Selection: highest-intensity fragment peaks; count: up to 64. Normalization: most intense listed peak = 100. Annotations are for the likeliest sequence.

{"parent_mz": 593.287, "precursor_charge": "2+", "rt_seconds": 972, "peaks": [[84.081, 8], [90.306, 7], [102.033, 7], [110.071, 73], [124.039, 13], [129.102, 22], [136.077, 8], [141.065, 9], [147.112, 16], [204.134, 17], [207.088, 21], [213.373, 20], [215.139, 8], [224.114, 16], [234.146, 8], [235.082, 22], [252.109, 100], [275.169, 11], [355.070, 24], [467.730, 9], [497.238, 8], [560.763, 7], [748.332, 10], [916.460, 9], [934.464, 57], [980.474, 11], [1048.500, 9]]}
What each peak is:
- 147.112: y1 +K
- 204.134: y2 +G
- 275.169: y3 +A
- 934.464: y9
- 467.730: y9^2
- 1048.500: y10 +N
- 252.109: b2 +HN
- 748.332: b7
- 129.102: y1-H2O
- 916.460: y9-H2O
- 235.082: b2-NH3
- 224.114: a2
- 84.081: Imm-K-NH3
- 110.071: Imm-H
- 136.077: Imm-Y
Leading candidate: HNPGENVYAGK, secure, 99%
Modified residues: none
Molecular formula: C51H76N16O17
Intensity explained: 73%

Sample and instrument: This one is from Maribacter sp. MAR_2009_72. Conditions of this sample: strain: MAR_2009_72 (DSM 29384); material: cells; medium: HaHa_100V with 0.3 g/L casamino acids; treatment: galactose; dose: 2 g/L; time: harvest at OD600 0.25. Protease used: trypsin. Acquisition: HCD on Q Exactive HF.